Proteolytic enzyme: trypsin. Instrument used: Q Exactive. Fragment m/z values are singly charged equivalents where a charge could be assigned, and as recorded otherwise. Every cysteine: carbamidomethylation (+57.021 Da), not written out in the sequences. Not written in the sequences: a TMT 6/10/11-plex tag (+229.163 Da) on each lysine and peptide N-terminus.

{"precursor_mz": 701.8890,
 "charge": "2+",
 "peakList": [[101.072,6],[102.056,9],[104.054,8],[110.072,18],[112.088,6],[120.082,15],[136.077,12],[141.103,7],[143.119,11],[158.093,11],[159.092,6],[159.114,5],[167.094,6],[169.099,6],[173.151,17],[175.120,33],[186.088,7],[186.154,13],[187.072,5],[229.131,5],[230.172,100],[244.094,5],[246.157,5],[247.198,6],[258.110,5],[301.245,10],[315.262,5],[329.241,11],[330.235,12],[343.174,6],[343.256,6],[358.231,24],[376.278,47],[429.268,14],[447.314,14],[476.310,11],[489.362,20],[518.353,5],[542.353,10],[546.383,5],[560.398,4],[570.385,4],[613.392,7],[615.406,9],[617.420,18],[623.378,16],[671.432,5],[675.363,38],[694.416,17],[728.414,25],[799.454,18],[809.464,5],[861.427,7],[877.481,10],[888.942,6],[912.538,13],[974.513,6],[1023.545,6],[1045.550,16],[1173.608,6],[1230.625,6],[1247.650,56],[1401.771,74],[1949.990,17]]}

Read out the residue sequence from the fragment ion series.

The precursor is at m/z 701.8890, its charge is 2+, and its neutral mass is 1401.763 Da.

In the y series, reading runs from the C-terminus and begins at water plus a proton (19.018):
y1 175.120: +156.102 = R
y2 246.157: +71.037 = A
y 675.363: +429.206 = a gap (residues unknown)
y 861.427: +186.064 = a gap (could be W, or A + D, or E + G, in either order)
y 974.513: +113.086 = L/I
y 1045.550: +71.037 = A
Final y -> MH+: 357.22 = Q with the terminal +229.16

For the b series, read from the N-terminus and start from a proton (1.007):
b1 358.231: +357.224 = Q with the terminal +229.16
b2 429.268: +71.037 = A
b3 542.353: +113.085 = L/I
b4 613.392: +71.039 = A
b5 728.414: +115.022 = D
b6 799.454: +71.040 = A
b7 912.538: +113.084 = L/I

Given the precursor mass, the b ion at 912.538 and the y ion at 246.157 break bonds that are 245.08 apart: a gap (could be M + N, in either order)

What the steps support is QALADAL[gap 245.08]AR; they leave the rest open. Read L as L or I.

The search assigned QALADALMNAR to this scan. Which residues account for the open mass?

MN weighs 245.083, for the gap of 245.08.
Total: 1401.760 Da calculated, 1401.763 Da from the precursor.

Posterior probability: 99%
What each peak is: y1+ +R at 175.120, y2+ +A at 246.157, y6+ at 675.363, y8+ +AD at 861.427, y9+ +L at 974.513, y10+ +A at 1045.550, b1+ +Q at 358.231, b2+ +A at 429.268, b3+ +L at 542.353, b4+ +A at 613.392, b5+ +D at 728.414, b6+ +A at 799.454, b7+ +L at 912.538, y1-NH3+ at 158.093, y2-NH3+ at 229.131, y3-NH3+ at 343.174, a1+ at 330.235, ADA internal at 258.110, immonium Q at 101.072, immonium M at 104.054, immonium R-NH3 at 112.088, whole tag at 230.172